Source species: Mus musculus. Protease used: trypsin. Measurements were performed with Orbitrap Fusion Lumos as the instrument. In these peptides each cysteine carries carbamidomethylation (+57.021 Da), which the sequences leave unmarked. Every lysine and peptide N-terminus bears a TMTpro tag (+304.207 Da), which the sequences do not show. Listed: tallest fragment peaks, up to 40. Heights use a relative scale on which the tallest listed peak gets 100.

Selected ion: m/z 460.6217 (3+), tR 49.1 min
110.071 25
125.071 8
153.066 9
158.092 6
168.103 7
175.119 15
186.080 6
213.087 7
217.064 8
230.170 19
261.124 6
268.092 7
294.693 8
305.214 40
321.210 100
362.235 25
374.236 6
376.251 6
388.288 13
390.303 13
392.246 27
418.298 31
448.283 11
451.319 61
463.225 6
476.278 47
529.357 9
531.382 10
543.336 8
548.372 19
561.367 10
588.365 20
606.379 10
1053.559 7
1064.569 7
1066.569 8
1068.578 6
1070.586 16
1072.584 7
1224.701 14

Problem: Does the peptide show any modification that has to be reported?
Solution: Negative.

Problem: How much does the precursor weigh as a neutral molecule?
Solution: 1378.843 Da, from (m/z − 1.00728) × 3.

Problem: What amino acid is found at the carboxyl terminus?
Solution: Lysine [K].

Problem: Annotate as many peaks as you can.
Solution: 451.319: y1 +K | 294.693: y2^2+ +H | 418.298: b1 +L | 606.379: b3 +TS | 588.365: b3-H2O | 390.303: a1 | 110.071: Imm-H | 305.214: intact tag

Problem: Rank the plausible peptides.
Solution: LTSVSHK (95%)

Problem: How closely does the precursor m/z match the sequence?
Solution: The calculated m/z is 460.6216, so the error is +0.2 ppm.

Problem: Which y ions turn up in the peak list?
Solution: y1 and y2.